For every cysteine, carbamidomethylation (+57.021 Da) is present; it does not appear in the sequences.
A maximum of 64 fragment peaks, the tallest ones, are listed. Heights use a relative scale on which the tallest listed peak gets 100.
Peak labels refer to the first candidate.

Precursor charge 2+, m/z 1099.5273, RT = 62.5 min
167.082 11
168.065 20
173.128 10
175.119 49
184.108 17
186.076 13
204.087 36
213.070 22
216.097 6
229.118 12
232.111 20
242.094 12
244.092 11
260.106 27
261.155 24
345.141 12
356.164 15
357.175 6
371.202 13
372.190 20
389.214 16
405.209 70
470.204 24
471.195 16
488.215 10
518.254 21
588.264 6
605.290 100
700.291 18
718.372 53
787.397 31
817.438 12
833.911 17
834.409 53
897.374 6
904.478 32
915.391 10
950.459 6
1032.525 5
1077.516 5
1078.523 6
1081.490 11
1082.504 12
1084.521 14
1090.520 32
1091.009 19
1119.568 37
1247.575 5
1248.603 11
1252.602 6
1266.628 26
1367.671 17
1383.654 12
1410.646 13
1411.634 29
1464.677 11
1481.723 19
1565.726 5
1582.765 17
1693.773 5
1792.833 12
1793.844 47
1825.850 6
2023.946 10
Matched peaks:
- 216.097: int(TN)
- 229.118: int(LD)
- 232.111: a2
- 242.094: b2-H2O
- 244.092: int(DQ)
- 260.106: b2
- 261.155: y2
- 345.141: int(DQT)
- 356.164: b3-NH3
- 357.175: int(LDQ)
- 371.202: y3-H2O
- 372.190: y3-NH3
- 389.214: y3
- 470.204: b4-H2O
- 471.195: b4-NH3
- 488.215: b4
- 518.254: y4
- 588.264: y5-NH3
- 605.290: y5
- 700.291: b6-NH3
- 718.372: y6
- 817.438: y7
- 904.478: y8
- 915.391: b8-NH3
- 1032.525: y9
- 1090.520: precursor-H2O²⁺
- 1091.009: precursor-NH3²⁺
- 1119.568: y10
- 1248.603: y11-H2O
- 1266.628: y11
- 1367.671: y12
- 1464.677: y13-NH3
- 1481.723: y13
- 1565.726: y14-NH3
- 1582.765: y14
- 1693.773: y15-NH3
- 1825.850: y16
Candidates:
* QMLDQTNTFSQSVISEQNK	50%
* QMIDQTNTFSQSVISEQNK	50%
Leucine and isoleucine cannot be told apart here.
Likely also present: SIQSDRVCGLMYPGLDTER, 2+, precursor 1099.02. Ions: y1 175.119, y3 405.209, y7 787.397, y8 950.459, y9 1081.490, b12 1410.646, y12 1411.634, b16 1792.833

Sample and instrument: Sample from Dreissena polymorpha. Enzyme: trypsin. Spectrometer: Q Exactive HF.